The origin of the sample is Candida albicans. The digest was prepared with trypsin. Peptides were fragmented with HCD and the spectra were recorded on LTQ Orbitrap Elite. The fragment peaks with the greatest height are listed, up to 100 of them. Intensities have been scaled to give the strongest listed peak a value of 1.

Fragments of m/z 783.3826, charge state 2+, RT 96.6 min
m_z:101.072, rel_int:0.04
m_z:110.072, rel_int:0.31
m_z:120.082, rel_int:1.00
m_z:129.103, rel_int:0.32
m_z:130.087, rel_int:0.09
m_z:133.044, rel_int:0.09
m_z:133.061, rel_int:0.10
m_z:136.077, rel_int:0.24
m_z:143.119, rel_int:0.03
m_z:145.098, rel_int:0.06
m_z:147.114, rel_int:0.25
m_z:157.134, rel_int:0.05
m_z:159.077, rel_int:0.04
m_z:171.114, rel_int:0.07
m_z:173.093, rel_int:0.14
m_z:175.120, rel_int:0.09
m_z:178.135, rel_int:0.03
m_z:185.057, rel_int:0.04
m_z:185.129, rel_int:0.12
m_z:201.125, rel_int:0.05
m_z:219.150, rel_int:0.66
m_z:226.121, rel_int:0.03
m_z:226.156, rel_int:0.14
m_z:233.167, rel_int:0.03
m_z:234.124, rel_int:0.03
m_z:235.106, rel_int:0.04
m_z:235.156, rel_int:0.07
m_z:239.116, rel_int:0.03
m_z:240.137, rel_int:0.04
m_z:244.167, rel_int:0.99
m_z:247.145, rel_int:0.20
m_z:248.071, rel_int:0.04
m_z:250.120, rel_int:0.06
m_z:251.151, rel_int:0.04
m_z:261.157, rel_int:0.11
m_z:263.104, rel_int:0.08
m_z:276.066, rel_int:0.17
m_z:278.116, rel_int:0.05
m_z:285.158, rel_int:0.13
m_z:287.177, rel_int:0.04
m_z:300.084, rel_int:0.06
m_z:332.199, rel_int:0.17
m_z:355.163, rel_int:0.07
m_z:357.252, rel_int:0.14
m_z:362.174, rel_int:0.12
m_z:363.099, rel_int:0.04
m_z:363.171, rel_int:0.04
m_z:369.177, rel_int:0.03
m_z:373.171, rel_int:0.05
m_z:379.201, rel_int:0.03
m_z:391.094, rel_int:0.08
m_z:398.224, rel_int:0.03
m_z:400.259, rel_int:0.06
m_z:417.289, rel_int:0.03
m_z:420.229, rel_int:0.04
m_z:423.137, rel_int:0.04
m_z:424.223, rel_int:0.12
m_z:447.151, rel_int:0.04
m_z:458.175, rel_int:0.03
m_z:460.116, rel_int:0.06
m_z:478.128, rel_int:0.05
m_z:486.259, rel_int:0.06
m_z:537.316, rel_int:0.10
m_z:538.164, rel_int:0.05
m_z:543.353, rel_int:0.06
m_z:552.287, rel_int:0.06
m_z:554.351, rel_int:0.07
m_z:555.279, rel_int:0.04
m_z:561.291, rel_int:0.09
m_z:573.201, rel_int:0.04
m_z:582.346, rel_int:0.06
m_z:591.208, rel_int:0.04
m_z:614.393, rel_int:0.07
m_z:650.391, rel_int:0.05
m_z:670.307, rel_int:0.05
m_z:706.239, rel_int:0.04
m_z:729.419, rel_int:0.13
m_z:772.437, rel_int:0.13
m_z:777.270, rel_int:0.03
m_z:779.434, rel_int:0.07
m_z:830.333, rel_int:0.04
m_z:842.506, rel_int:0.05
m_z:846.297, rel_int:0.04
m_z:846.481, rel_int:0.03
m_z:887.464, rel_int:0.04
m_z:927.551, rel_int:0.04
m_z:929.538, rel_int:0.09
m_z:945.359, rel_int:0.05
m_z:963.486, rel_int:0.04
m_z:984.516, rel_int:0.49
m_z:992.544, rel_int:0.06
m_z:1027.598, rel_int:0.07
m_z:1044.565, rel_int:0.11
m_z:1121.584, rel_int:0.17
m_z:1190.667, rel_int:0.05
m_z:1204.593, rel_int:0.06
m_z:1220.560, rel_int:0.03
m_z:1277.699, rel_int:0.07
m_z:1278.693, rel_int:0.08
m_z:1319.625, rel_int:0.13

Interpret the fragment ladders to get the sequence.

The precursor is at m/z 783.3826, its charge is 2+, and its neutral mass is 1564.751 Da.

y ions read from the C-terminal end; the starting point is water plus a proton (19.018):
y1 147.114: +128.096 = K
y2 244.167: +97.053 = P
y3 357.252: +113.085 = L/I
y5 543.353: +186.101 = a gap consistent with S + V
y6 614.393: +71.040 = A
y7 729.419: +115.026 = D
y8 842.506: +113.087 = L/I
y9 929.538: +87.032 = S
y10 1044.565: +115.027 = D
y11 1204.593: +160.028 = C(+57.02)
y12 1319.625: +115.032 = D
Last y ion to whole peptide (MH+): 246.13 = a gap consistent with F + V

b series, reading in from the N-terminus, initial value a proton (1.007):
b2 247.145: +246.138 = a gap consistent with F + V
b3 362.174: +115.029 = D

What the steps support is [246.138]DC[+57.0215]DSLDA[186.101]LPK; they leave the rest open. Any L could be I.

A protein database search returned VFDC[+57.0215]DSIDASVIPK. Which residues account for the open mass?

246.138 Da is VF, whose residues add up to 246.137.
186.101 Da is SV, whose residues add up to 186.100.
The whole peptide comes to 1564.744 Da, against 1564.751 measured.

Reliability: firm
What each peak is: 147.11 [y1 +K], 244.17 [y2 +P], 357.25 [y3 +I], 543.35 [y5 +SV], 614.39 [y6 +A], 729.42 [y7 +D], 842.51 [y8 +I], 929.54 [y9 +S], 1044.57 [y10 +D], 1204.59 [y11 +C[+57.0215]], 1319.63 [y12 +D], 247.15 [b2 +VF], 362.17 [b3 +D], 129.10 [y1-H2O], 130.09 [y1-NH3], 226.16 [y2-H2O], 219.15 [a2], 159.08 [int(AS)], 201.13 [int(SI)], 248.07 [int(DC[+57.0215]-CO)], 263.10 [int(FD)], 276.07 [int(DC[+57.0215])], 363.10 [int(C[+57.0215]DS)], 373.17 [int(DASV)], 391.09 [int(DC[+57.0215]D)], 423.14 [int(FDC[+57.0215])], 478.13 [int(DC[+57.0215]DS)], 538.16 [int(FDC[+57.0215]D)], 120.08 [imm. F], 133.04 [imm. C(cam)]